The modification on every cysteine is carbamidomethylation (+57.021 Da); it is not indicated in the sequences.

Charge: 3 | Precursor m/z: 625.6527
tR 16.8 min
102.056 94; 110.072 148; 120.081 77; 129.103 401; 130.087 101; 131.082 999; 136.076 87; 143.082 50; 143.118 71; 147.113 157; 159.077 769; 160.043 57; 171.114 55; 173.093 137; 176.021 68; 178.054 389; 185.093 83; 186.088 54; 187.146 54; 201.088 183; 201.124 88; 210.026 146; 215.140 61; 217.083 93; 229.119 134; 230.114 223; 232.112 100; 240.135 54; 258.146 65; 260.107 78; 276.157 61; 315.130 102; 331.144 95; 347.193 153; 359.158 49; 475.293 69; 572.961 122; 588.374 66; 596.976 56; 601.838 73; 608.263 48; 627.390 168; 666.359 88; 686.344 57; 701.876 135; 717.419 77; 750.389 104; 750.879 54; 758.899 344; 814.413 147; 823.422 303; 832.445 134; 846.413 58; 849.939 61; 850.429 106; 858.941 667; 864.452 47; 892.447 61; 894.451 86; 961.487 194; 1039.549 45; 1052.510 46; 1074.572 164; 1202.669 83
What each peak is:
immonium E: 102.056
y1-H2O: 129.103
y1-NH3: 130.087
a2: 131.082
internal-AA: 143.082
y1: 147.113
b2: 159.077
internal-AE-CO: 173.093
internal-NA: 186.088
internal-AE: 201.088
b3: 230.114
y2-H2O: 258.146
y2: 276.157
internal-AEN: 315.130
y3: 347.193
b4: 359.158
y4: 475.293
y15^3: 572.961
y5: 588.374
y10^2: 601.838
y11^2: 666.359
y12^2: 701.876
y6: 717.419
y13-NH3^2: 750.389
y13^2: 758.899
y14-H2O^2: 814.413
y14^2: 823.422
y7: 832.445
y15-H2O^2: 849.939
y15-NH3^2: 850.429
y15^2: 858.941
y16^2: 894.451
y8: 961.487
y9: 1074.572
y10: 1202.669
Shortlist:
#1 SAAENAEKIEDELKAEK, near certain
Modified residues: none
Formula: C78H131N21O32
Theoretical neutral mass: 1873.9269 Da
Precursor mass error: +5.0 ppm
Backbone bonds with an ion: 16 of 16
Observed mass: 1873.936 Da
Order taken from the database: none

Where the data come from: The biological source of the sample is Mus musculus. The study examines a lactate-responsive subtype of mitochondria-derived vesicles in mouse C2C12 muscle cells. Cells treated with lactate were lysed and lactylated proteins were enriched by immunoprecipitation with an anti-lactyl-lysine antibody and identified by LC-MS/MS. A single immunoprecipitation run is deposited. The sample: strain: C2C12; material: cells; treatment: lactate; dose: 50 mM; extract: anti-lactyl-lysine immunoprecipitation. The protease here was trypsin. The instrument was Orbitrap Exploris 480, and the fragmentation method was HCD.